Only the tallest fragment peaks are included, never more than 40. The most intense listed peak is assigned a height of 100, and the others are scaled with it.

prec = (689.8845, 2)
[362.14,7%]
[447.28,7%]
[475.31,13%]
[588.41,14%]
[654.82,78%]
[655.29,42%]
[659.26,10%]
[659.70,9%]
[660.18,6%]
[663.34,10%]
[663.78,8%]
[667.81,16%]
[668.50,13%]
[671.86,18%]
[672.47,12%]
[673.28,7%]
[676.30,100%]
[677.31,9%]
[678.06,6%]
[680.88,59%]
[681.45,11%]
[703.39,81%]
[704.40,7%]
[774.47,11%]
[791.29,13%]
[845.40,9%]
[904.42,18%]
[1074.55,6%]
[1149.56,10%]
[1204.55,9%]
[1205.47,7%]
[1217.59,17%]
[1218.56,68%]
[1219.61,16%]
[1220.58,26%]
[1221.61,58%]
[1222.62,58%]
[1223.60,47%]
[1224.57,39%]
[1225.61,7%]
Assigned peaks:
- y8, 676.30
- y9, 791.29
- y10, 904.42
- b1, 362.14
- b2, 475.31
- b3, 588.41
- b4, 703.39
- b5, 774.47
- b6, 845.40
- b11, 1204.55
- y8-NH3, 659.26
- p-H2O(2+), 680.88
- y8 M+1, 677.31
- b4 M+1, 704.40
- b11 M+1, 1205.47
Candidate: (tmtpro)-GLLDAASTGGGR
Posterior probability: 0.99
Mods: a TMTpro tag on the N-terminus
Bonds covered: 7 of 11
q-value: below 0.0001
Organism: Streptomyces formicae

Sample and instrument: The sample derives from Streptomyces formicae. Sample details: material: whole-cell biomass; medium: SFM agar; time: 5 days growth. Protein cleavage by trypsin. These are CID spectra acquired on Orbitrap Eclipse. Low-resolution MS/MS; allow 0.5 m/z on fragment masses.